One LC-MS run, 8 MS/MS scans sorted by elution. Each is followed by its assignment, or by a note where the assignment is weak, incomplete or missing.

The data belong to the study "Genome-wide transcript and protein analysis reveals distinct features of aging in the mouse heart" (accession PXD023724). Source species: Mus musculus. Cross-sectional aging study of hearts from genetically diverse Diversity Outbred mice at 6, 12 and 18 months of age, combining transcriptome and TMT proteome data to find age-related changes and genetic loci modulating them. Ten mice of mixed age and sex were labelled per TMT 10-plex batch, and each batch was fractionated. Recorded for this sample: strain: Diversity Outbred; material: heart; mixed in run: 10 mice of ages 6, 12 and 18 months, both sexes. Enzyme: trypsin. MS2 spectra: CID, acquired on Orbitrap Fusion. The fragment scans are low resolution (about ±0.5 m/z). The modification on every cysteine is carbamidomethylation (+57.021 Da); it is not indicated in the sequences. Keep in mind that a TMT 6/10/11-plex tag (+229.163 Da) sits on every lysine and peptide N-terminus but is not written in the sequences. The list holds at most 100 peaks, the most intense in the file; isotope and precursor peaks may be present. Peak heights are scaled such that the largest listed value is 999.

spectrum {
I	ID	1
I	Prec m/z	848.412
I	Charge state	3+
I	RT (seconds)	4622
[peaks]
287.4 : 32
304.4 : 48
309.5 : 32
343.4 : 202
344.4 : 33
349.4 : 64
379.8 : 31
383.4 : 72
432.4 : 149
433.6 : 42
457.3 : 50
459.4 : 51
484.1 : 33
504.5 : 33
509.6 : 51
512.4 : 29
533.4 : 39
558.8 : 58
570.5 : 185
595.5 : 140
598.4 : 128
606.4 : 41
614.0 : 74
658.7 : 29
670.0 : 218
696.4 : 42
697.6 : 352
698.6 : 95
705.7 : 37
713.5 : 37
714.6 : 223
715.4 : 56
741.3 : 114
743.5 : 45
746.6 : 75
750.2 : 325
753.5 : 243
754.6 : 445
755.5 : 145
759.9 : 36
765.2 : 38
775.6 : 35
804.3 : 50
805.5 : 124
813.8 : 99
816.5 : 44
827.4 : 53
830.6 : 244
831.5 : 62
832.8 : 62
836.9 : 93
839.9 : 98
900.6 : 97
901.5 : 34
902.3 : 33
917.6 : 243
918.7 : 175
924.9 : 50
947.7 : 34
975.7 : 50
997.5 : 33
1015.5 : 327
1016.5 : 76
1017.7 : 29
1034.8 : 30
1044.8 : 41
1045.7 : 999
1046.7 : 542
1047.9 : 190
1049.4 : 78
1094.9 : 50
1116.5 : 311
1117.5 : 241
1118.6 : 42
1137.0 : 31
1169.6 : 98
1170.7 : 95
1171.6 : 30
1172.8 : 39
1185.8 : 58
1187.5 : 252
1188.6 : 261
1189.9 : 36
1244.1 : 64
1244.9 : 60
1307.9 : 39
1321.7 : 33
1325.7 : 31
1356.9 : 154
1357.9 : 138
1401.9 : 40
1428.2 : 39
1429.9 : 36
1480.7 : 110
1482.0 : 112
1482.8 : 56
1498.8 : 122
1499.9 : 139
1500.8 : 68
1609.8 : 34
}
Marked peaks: 304.4 [y2 +ER], 432.4 [y3 +Q], 595.5 [y4 +M[Dioxidation]], 696.4 [y5 +T], 753.5 [y6 +G], 1015.5 [y8 +DM[Oxidation]], 1116.5 [y9 +T], 558.8 [y9 2+], 1187.5 [y10 +A], 1498.8 [y13 +PTL], 750.2 [y13 2+], 343.4 [b1 +I], 598.4 [b4 +PSA], 697.6 [b5 +V], 754.6 [b6 +G], 917.6 [b7 +Y], 1045.7 [b8 +Q], 1356.9 [b11 +PTL], 714.6 [b12 2+ +A], 765.2 [b13 2+ +T], 997.5 [y8-H2O], 1169.6 [y10-H2O], 1480.7 [y13-H2O], 1609.8 [y14-NH3], 670.0 [b11-H2O 2+], 570.5 [a4], 813.8 [y14 2+ or b14-H2O 2+], 900.6 [y7 or b7-NH3], 433.6 [y3 13C], 698.6 [b5 13C], 755.5 [b6 13C], 918.7 [b7 13C], 1016.5 [y8 13C], 1046.7 [b8 13C], 1117.5 [y9 13C], 1357.9 [b11 13C], 1499.9 [y13 13C]
Ranked matches:
- IPSAVGYQPTLATDM[Oxidation]GTM[Dioxidation]QER, probable, 85%
- another sequence or form, outside chance, 15%
Modifications: oxidation on M15 and dioxidation on M18
Protein's organism: Mus musculus

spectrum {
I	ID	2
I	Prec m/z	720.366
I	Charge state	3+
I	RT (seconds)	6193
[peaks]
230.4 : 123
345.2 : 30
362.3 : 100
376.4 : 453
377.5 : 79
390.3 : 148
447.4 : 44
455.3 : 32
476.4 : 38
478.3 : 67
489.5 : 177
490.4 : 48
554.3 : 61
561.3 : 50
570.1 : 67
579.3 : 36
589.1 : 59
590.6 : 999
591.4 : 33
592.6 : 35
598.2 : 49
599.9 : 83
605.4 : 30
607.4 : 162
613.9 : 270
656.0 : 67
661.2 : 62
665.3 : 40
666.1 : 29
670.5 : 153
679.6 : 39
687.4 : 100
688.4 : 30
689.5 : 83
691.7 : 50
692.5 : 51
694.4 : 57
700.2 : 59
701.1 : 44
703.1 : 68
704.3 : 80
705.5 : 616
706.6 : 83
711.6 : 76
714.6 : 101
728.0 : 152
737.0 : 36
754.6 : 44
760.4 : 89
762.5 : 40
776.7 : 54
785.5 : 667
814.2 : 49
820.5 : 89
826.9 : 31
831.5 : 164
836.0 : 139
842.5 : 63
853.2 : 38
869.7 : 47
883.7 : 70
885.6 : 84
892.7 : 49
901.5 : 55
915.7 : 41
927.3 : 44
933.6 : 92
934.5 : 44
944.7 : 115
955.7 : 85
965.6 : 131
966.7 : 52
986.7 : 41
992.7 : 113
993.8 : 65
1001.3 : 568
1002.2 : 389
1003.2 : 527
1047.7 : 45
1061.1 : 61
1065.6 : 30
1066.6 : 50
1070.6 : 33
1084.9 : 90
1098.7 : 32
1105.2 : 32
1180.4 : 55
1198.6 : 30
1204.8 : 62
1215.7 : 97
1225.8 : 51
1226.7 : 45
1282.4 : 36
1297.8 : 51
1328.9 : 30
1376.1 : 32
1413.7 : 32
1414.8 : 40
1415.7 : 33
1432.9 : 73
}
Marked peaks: 376.4 [y1 +K], 489.5 [y2 +L], 590.6 [y3 +T], 705.5 [y4 +D], 820.5 [y5 +D], 933.6 [y6 +L], 1215.7 [y8 +ME[Cation:Na]], 1328.9 [y9 +I], 885.6 [y14 2+], 390.3 [b1 +C], 447.4 [b2 +G], 561.3 [b3 +N], 689.5 [b4 +Q], 760.4 [b5 +A], 831.5 [b6 +A], 944.7 [b7 +I], 613.9 [b9 2+ +ME[Cation:Na]], 670.5 [b10 2+ +L], 728.0 [b11 2+ +D], 785.5 [b12 2+ +D], 836.0 [b13 2+ +T], 892.7 [b14 2+ +L], 687.4 [y4-H2O], 915.7 [y6-H2O], 362.3 [a1], 714.6 [p-H2O 3+], 377.5 [y1 13C], 490.4 [y2 13C], 591.4 [y3 13C], 688.4 [y4-H2O 13C], 706.6 [y4 13C], 934.5 [y6 13C]
Ranked matches:
- CGNQAAIMELDDTLK, carrying a sodium ion in place of a proton (+21.982 Da) at an undetermined site, probable, 90%

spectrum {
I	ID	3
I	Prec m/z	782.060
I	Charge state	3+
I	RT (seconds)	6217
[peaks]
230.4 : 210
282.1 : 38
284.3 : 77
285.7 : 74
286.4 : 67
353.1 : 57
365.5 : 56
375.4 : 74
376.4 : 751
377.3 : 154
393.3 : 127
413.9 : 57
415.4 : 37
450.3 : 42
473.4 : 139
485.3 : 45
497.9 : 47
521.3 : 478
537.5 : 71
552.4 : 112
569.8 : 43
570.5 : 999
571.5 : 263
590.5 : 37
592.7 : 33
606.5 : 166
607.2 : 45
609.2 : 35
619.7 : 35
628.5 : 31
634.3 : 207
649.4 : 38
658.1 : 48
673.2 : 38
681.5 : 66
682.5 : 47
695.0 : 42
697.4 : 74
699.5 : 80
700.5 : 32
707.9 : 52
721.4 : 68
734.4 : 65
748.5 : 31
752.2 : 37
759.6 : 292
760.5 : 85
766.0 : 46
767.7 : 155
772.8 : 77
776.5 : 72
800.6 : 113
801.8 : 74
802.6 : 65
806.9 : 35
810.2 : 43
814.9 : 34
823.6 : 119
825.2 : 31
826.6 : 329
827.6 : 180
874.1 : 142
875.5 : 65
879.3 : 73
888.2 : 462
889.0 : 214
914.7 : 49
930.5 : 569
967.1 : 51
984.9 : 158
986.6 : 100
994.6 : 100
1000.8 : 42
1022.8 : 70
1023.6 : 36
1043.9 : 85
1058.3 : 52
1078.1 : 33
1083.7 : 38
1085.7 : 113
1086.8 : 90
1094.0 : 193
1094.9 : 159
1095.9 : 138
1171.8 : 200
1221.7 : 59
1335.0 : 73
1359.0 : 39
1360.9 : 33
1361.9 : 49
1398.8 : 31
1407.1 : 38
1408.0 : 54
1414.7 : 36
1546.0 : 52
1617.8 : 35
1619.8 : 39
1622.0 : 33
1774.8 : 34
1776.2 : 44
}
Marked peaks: 376.4 [y1 +K], 473.4 [y2 +P], 570.5 [y3 +P], 285.7 [y3 2+], 721.4 [y4 +E[Cation:Na]], 1022.8 [y7 +SLT], 537.5 [b2 +FC], 697.4 [b3 +C], 826.6 [b4 +E], 994.6 [b6 +PA], 1221.7 [b9 +GGL], 1774.8 [b14], 888.2 [b14 2+], 552.4 [y3-H2O], 984.9 [y16 2+ or b16 2+], 571.5 [y3 13C], 827.6 [b4 13C], 1023.6 [y7 13C]
Ranked matches:
- FCCEPAGGLTSLTEPPK plus a sodium ion in place of a proton (+21.982 Da), site not determined, probable, 90%
Protein's organism: Mus musculus

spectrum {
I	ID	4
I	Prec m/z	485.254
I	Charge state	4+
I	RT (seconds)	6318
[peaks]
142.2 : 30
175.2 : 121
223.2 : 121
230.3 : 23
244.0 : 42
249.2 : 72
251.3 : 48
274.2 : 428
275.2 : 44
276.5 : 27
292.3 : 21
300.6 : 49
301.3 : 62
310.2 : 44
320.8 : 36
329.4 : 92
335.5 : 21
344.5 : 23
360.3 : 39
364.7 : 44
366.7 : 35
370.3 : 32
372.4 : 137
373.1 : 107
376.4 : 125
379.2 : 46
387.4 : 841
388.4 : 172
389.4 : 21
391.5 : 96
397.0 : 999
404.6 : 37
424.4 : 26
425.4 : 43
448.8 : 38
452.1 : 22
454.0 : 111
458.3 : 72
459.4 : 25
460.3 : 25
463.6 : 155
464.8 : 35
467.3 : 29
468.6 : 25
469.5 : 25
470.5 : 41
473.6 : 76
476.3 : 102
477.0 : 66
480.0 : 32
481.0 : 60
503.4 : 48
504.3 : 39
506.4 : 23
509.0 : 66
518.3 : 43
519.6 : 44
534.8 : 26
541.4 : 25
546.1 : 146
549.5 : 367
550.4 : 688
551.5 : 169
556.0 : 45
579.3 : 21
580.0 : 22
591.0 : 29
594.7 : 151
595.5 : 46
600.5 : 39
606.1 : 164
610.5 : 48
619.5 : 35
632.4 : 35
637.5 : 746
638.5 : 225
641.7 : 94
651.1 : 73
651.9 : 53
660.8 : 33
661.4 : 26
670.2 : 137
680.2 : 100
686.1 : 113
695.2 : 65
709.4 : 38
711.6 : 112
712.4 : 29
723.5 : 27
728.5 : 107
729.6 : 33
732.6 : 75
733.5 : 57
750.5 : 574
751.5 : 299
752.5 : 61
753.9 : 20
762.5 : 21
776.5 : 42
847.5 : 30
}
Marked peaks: 175.2 [y1 +R], 274.2 [y2 +V], 387.4 [y3 +I], 550.4 [y4 +Y], 637.5 [y5 +S], 750.5 [y6 +L], 549.5 [y9 2+ +PPD[Cation:Ca]], 606.1 [y10 2+ +L], 641.7 [y11 2+ +A], 670.2 [y12 2+ +G], 301.3 [b1 +A], 372.4 [b2 +A], 329.4 [b5 2+ +NNG], 728.5 [b6 +A], 686.1 [b12-H2O 2+], 388.4 [y3 13C], 551.5 [y4 13C], 638.5 [y5 13C], 729.6 [b6 13C], 751.5 [y6 13C]
Ranked matches:
- AANNGALPPDLSYIVR + a calcium ion in place of two protons (+37.947 Da) (site open), probable, 90%
Protein's organism: Mus musculus

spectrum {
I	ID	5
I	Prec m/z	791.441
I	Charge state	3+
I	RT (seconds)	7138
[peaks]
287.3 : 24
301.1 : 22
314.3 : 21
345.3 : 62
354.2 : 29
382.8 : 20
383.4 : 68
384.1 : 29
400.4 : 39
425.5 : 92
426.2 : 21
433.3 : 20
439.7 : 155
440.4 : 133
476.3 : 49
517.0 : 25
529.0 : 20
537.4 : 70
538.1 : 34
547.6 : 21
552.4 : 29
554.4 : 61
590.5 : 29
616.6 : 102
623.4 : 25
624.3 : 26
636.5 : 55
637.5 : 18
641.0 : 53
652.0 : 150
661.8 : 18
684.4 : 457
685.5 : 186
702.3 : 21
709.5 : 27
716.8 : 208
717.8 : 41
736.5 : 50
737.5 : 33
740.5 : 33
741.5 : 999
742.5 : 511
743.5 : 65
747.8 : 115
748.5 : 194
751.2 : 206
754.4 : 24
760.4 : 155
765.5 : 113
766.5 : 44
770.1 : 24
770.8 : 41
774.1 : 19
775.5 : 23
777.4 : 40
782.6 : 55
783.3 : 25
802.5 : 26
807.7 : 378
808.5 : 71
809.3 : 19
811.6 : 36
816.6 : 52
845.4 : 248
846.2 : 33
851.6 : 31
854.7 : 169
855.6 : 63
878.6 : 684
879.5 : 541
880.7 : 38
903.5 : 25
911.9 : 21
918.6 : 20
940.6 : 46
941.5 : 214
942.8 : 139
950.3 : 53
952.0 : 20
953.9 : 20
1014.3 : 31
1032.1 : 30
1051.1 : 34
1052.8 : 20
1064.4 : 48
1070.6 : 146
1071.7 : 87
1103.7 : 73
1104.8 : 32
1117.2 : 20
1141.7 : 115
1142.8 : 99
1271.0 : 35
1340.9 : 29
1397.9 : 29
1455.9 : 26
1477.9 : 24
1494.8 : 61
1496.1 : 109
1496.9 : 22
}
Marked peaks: 345.3 [y3 +VAR], 684.4 [y6 +PLQ[Deamidated]], 741.5 [y7 +G], 854.7 [y8 +L], 941.5 [y9 +S], 1070.6 [y10 +E], 1141.7 [y11 +A], 1340.9 [y13 +AQ], 1397.9 [y14 +G], 1494.8 [y15 +P], 747.8 [y15 2+], 287.3 [b1 +G], 400.4 [b2 +I], 537.4 [b3 +H], 636.5 [b4 +V], 765.5 [b5 +E], 878.6 [b6 +I], 439.7 [b6 2+], 1103.7 [b9 +PGA], 552.4 [b9 2+], 616.6 [b10 2+ +Q], 652.0 [b11 2+ +A], 716.8 [b12 2+ +E], 816.6 [b14 2+ +SL], 845.4 [b15 2+ +G], 751.2 [b13-H2O 2+], 807.7 [b14-H2O 2+], 637.5 [b4 13C], 685.5 [y6 13C], 742.5 [y7 13C], 766.5 [b5 13C], 855.6 [y8 13C], 1071.7 [y10 13C], 1104.8 [b9 13C], 1142.8 [y11 13C]
Ranked matches:
- GIHVEIPGAQAESLGPLQ[Deamidated]VAR, probable, 95%
Modifications: deamidation on Q18

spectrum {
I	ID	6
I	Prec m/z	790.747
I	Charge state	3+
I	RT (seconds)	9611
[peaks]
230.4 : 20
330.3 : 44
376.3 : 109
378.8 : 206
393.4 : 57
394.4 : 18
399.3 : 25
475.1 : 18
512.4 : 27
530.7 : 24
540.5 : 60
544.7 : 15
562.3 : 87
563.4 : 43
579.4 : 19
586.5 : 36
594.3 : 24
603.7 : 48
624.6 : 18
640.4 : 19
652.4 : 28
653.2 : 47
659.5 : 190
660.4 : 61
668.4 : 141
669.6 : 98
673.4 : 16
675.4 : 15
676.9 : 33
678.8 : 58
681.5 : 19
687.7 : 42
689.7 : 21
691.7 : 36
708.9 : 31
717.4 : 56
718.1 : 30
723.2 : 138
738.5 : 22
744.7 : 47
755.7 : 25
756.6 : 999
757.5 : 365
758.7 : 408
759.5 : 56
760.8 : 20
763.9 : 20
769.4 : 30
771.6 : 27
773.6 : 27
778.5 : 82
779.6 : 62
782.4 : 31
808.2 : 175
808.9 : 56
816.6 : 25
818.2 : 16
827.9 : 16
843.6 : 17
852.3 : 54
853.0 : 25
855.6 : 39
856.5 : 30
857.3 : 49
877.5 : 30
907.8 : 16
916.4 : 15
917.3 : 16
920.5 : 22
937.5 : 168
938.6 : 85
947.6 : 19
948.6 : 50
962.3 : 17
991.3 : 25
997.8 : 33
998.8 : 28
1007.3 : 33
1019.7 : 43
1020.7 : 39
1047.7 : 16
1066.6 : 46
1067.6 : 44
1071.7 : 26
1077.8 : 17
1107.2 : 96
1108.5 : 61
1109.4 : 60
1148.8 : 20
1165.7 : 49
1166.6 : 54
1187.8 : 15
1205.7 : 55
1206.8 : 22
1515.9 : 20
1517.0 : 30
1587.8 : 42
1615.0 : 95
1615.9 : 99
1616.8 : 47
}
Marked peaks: nothing assigned
Ranked matches: none found

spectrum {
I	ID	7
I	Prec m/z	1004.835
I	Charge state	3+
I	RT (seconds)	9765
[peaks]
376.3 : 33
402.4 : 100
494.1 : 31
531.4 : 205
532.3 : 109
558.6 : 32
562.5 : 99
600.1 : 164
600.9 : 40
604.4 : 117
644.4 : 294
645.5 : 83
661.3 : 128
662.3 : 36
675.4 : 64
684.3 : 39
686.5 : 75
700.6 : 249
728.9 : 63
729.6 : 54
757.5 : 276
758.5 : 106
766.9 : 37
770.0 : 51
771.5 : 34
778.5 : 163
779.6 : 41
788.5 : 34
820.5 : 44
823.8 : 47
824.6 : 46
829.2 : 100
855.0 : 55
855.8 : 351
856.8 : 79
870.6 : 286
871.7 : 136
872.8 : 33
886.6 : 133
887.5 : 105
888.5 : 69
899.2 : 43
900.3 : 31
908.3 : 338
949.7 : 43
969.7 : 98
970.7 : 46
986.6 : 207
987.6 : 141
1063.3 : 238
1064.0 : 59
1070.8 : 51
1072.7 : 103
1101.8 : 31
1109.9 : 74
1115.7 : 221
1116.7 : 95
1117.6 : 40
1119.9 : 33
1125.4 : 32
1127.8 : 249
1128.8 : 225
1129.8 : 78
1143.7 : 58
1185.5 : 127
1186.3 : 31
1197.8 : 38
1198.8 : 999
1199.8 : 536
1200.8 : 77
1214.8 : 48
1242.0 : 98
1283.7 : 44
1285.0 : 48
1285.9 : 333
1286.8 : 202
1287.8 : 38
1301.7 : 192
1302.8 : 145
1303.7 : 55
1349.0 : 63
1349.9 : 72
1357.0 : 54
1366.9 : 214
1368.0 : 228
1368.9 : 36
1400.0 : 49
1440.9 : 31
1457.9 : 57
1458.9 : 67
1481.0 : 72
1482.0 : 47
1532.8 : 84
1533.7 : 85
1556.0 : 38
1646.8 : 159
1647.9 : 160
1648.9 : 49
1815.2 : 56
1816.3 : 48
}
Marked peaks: 402.4 [y3 +NLR], 531.4 [y4 +E], 644.4 [y5 +L], 757.5 [y6 +L], 870.6 [y7 +I], 969.7 [y8 +V], 1070.8 [y9 +T], 1127.8 [y10 +G], 1198.8 [y11 +A], 600.1 [y11 2+], 1366.9 [y13 +PA], 1481.0 [y14 +N], 949.7 [y18 2+], 604.4 [b3 +DCV], 661.3 [b4 +G], 986.6 [b7 +PEV], 1115.7 [b8 +E], 1301.7 [b10 +N[Deamidated]A], 1532.8 [b12 +CA], 1646.8 [b13 +N], 908.3 [b15 2+ +PA], 1185.5 [b21 2+], 1242.0 [b22 2+ +L], 1349.9 [y13-NH3], 1283.7 [b10-H2O], 1063.3 [b19-H2O 2+], 645.5 [y5 13C], 662.3 [b4 13C], 871.7 [y7 13C], 970.7 [y8 13C], 987.6 [b7 13C], 1116.7 [b8 13C], 1199.8 [y11 13C], 1302.8 [b10 13C], 1368.0 [y13 13C], 1482.0 [y14 13C], 1533.7 [b12 13C], 1647.9 [b13 13C]
Ranked matches:
- DCVGPEVEN[Deamidated]ACANPAAGTVILLENLR, probable, 85%
- another sequence or form, outside chance, 15%
Modifications: deamidation on N9
Protein's organism: Mus musculus

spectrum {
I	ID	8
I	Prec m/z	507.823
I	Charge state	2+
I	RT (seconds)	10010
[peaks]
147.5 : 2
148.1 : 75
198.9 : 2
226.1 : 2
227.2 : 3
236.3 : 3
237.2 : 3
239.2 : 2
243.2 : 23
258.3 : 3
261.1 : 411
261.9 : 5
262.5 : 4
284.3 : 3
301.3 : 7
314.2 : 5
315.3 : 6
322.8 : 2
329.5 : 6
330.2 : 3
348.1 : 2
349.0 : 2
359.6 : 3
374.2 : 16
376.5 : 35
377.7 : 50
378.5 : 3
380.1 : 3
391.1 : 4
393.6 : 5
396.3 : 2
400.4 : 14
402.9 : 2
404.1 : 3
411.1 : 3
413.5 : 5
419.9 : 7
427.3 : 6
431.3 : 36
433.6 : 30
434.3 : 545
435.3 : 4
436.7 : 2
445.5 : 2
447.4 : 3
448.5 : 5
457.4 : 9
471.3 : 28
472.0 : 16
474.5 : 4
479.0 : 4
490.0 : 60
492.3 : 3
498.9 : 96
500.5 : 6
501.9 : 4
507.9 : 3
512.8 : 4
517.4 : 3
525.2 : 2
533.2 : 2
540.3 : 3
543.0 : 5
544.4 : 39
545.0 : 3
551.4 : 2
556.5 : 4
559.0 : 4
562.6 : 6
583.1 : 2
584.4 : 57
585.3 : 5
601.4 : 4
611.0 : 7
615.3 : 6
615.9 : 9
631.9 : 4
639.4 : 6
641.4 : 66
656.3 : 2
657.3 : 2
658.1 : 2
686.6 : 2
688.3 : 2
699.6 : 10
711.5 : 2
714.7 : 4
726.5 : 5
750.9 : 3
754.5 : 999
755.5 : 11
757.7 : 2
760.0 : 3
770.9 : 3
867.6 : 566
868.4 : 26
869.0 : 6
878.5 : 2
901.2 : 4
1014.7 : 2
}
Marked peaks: 148.1 [y1 +E], 261.1 [y2 +L], 431.3 [y4 +GL], 544.4 [y5 +L], 471.3 [b3 +AGL], 584.4 [b4 +L], 641.4 [b5 +G], 754.5 [b6 +L], 867.6 [b7 +L], 243.2 [y2-H2O], 498.9 [p-H2O 2+], 585.3 [b4 13C], 755.5 [b6 13C], 868.4 [b7 13C]
Ranked matches:
- AGLLGLLE, uncertain, 50%
- AGLLGILE, uncertain, 50%
The I/L forms fit the peaks equally well.